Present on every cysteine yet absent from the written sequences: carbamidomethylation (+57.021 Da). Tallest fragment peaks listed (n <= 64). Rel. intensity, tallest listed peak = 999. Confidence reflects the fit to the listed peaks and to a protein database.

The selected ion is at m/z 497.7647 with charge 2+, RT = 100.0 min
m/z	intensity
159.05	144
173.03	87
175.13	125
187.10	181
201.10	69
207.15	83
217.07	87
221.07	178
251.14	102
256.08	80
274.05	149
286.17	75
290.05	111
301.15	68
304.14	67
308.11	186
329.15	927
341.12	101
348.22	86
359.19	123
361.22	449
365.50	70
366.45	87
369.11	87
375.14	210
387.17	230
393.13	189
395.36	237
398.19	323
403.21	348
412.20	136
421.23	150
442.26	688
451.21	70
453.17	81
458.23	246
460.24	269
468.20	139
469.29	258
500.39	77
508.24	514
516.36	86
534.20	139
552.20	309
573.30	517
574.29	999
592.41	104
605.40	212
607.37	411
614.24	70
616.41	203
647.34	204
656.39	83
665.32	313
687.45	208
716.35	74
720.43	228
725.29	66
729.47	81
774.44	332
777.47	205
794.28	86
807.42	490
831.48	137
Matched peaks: y1 +R (175.13); y2 +W (361.22); y3 +V (460.24); y4 +N (574.29); y5 +I (687.45); y6 +S (774.44); y7 +G (831.48); b2 +YG (221.07); b3 +S (308.11); b4 +I (421.23); y3-H2O (442.26); b3-H2O (290.05); b4-H2O (403.21); b6-H2O (616.41); W immonium (159.05)
What it could be:
* YGSINVWR: 99%
Formula: C46H67N13O12
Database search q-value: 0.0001
Protein: Serine/threonine-protein phosphatase (CGC20_34915, A0A3Q8IH18)
Location: 135-142
Species: Leishmania donovani
Stretches of unproven order: none

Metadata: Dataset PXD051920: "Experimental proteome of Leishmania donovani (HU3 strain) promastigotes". The sample under study is from Leishmania donovani. Conditions of this sample: strain: HU3; material: promastigote cells; time: mid-logarithmic growth phase; medium: RPMI with 10% fetal bovine serum and hemin. Protease: trypsin. Spectrometer: LTQ Orbitrap Velos. MS2 resolution: low (0.5 m/z tolerance).